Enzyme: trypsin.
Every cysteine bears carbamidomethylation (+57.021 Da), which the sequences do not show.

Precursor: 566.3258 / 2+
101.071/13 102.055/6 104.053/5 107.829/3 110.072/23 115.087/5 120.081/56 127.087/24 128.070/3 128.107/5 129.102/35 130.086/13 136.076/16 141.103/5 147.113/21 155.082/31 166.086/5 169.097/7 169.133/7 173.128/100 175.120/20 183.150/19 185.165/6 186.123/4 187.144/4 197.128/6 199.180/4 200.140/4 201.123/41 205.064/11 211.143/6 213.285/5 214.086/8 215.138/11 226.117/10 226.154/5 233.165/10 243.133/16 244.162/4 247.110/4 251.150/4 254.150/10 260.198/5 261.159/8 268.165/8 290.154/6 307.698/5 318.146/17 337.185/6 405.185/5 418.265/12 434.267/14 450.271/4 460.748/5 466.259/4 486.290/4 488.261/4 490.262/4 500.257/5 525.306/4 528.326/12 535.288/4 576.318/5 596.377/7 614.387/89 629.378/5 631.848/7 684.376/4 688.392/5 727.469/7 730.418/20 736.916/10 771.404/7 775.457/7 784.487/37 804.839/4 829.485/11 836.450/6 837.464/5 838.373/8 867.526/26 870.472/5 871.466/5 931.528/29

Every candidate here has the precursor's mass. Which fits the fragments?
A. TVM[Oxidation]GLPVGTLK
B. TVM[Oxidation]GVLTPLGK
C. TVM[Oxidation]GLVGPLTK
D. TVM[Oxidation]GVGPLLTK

Answer: A
Totals of matched b and y ions: 12 for A, 7 for B, 10 for C and 8 for D.

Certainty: near certain
Matched peaks:
147.113 y1
260.198 y2
418.265 y4
614.387 y6
307.698 y6++
727.469 y7
784.487 y8
931.528 y9
466.259 y9++
201.123 b2
405.185 b4
771.404 b8
129.102 y1-H2O
130.086 y1-NH3
596.377 y6-H2O
867.526 y9-CH4SO
434.267 y9-CH4SO++
500.257 b5-H2O
173.128 a2
254.150 internal PVG
268.165 internal GLP
318.146 internal M[Oxidation]GL
104.053 imm. M
Looks chimeric with: GPAPLGTFQVTTPQRK/3 at m/z 566.65, with b2 155.082, b3 226.117, y4 528.326, y6 730.418, y7 829.485